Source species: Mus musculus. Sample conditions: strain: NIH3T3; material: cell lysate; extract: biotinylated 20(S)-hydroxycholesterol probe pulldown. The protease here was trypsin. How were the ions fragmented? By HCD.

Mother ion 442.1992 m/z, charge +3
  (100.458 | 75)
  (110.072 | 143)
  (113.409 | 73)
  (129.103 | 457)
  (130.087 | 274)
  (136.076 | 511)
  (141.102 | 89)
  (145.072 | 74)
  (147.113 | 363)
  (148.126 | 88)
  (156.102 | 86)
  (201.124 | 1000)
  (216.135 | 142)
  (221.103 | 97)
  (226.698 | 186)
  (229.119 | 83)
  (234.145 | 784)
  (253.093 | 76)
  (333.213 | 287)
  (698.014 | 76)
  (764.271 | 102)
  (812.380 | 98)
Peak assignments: {"y1": 147.11, "y2": 234.15, "y3": 333.21, "y7": 812.38, "b2": 229.12, "y1-H2O": 129.10, "y1-NH3": 130.09, "y2-H2O": 216.14, "a2": 201.12, "internal HD": 253.09, "H immonium": 110.07, "Y immonium": 136.08}
Peptide candidates:
- DIM[Oxidation]HDSNYVSK (0.99)
Modifications: oxidation on M3 | Molecular formula: C55H85N15O21S | Calculated monoisotopic mass: 1323.5765 Da | Share of listed intensity explained: 82% | Backbone bonds with an ion: 5 of 10 | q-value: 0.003 | From protein: Platelet-derived growth factor receptor alpha (Pdgfra, P26618) | Protein positions: 842-852